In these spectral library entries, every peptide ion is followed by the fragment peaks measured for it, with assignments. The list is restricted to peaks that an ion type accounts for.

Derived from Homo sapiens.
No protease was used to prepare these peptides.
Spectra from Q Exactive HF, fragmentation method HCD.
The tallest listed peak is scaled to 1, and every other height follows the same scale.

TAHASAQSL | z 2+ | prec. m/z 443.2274
74.06 0.076 "a1"
84.05 0.287 "imm Q-17"
86.10 1.000 "imm L/I"
101.07 0.186 "imm Q"
110.07 0.383 "imm H"
132.10 0.812 "y1"
145.10 0.056 "a2"
159.08 0.046 "internal AS"
173.09 0.052 "b2"
201.12 0.166 "y2-18"
209.10 0.141 "internal AH"
219.13 0.710 "y2"
261.13 0.046 "b6-18^2"
292.14 0.040 "b3-18"
310.15 0.267 "b3"
325.16 0.039 "b7-18^2"
334.16 0.048 "b7^2"
367.17 0.050 "internal AHAS"
368.67 0.052 "b8-18^2"
381.19 0.214 "b4"
450.21 0.082 "b5-18"
468.22 0.140 "b5"
511.27 0.036 "a6"
521.25 0.179 "b6-18"
539.26 0.215 "b6"
649.31 0.035 "b7-18"
667.32 0.146 "b7"
736.34 0.043 "b8-18"
737.32 0.039 "b8-17"
754.35 0.048 "b8"
Est. probability: 99%

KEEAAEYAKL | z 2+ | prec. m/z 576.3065
84.05 0.100 "imm E-18"
84.08 1.000 "imm K-17"
86.10 0.218 "imm L/I"
101.11 0.044 "a1"
102.06 0.046 "imm E"
132.10 0.037 "y1"
136.08 0.189 "imm Y"
240.14 0.086 "b2-18"
258.15 0.031 "b2"
260.20 0.123 "y2"
494.30 0.024 "y4"
567.79 0.036 "parent-17^2"
658.30 0.041 "b6"
821.38 0.034 "b7"
892.41 0.080 "b8"
894.46 0.035 "y8"
1023.50 0.026 "y9"
Est. probability: 99%

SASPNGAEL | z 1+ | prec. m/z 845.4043
60.05 0.115 "a1"
70.07 0.313 "imm P"
84.05 0.054 "imm E-18"
86.10 0.065 "imm L/I"
87.06 0.089 "imm N"
159.08 0.067 "b2"
243.11 0.065 "internal NGA"
243.13 0.078 "y2-18"
246.11 0.075 "b3"
258.11 0.055 "internal GAE"
261.14 0.066 "y2"
269.13 0.355 "internal PNG"
281.13 0.094 "internal SPN-18"
299.14 0.083 "internal SPN"
340.16 0.493 "internal PNGA"
356.16 0.127 "internal SPNG"
372.15 0.077 "internal NGAE"
469.21 0.466 "internal PNGAE"
496.22 0.099 "b6-18"
497.20 0.107 "b6-17"
514.23 0.074 "b6"
567.25 0.235 "b7-18"
568.24 0.105 "b7-17"
582.29 0.130 "y6-18"
583.28 0.117 "y6-17"
585.27 0.150 "b7"
600.30 1.000 "y6"
669.33 0.065 "y7-18"
687.33 0.236 "y7"
696.30 0.081 "b8-18"
714.31 0.054 "b8"
Est. probability: 99%

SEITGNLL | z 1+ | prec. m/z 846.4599
86.10 0.911 "imm L/I"
87.06 0.218 "imm N"
189.09 0.146 "a2"
217.08 1.000 "b2"
245.19 0.196 "y2"
273.12 0.942 "internal TGN"
285.16 0.224 "internal GNL"
330.17 0.478 "b3"
386.20 0.784 "internal ITGN"
413.20 0.170 "b4-18"
431.22 0.393 "b4"
470.23 0.125 "b5-18"
488.24 0.109 "b5"
499.29 0.253 "y5-18"
500.27 0.218 "y5-17"
517.30 0.079 "y5"
584.27 0.250 "b6-18"
585.25 0.413 "b6-17"
602.28 0.219 "b6"
698.34 0.105 "b7-17"
715.37 0.257 "b7"
Est. probability: 99%

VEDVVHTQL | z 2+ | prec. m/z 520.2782
72.08 1.000 "imm V"
74.06 0.051 "imm T"
84.05 0.102 "imm E-18"
86.10 0.426 "imm L/I"
101.07 0.073 "imm Q"
102.06 0.157 "imm E"
110.07 0.220 "imm H"
132.10 0.137 "y1"
201.12 0.521 "a2"
229.12 0.217 "b2"
230.11 0.039 "internal TQ"
237.14 0.046 "internal VH"
239.11 0.058 "internal HT"
243.13 0.039 "y2-17"
338.18 0.031 "internal VHT"
344.15 0.095 "b3"
451.23 0.069 "internal DVVH"
480.26 0.080 "y4-18"
498.27 0.122 "y4"
597.34 0.037 "y5"
793.42 0.038 "y7-18"
811.43 0.104 "y7"
940.48 0.048 "y8"
Est. probability: 99%

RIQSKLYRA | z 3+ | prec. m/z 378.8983
84.05 0.233 "imm Q-17"
84.08 1.000 "imm K-17"
86.10 0.856 "imm L/I"
101.07 0.135 "imm Q"
112.09 0.081 "imm R-17"
136.08 0.101 "imm Y"
229.13 0.056 "y2-17"
242.20 0.096 "a2"
246.16 0.055 "y2"
270.19 0.223 "b2"
354.73 0.078 "b6-18^2"
363.74 0.119 "b6^2"
370.26 0.066 "a3"
372.89 0.061 "parent-18^3"
373.23 0.086 "parent-17^3"
398.25 0.247 "b3"
409.22 0.577 "y3"
457.29 0.224 "a4"
467.27 0.088 "b4-18"
485.28 0.242 "b4"
522.31 0.862 "y4"
613.38 0.153 "b5"
650.40 0.065 "y5"
737.43 0.076 "y6"
Est. probability: 99%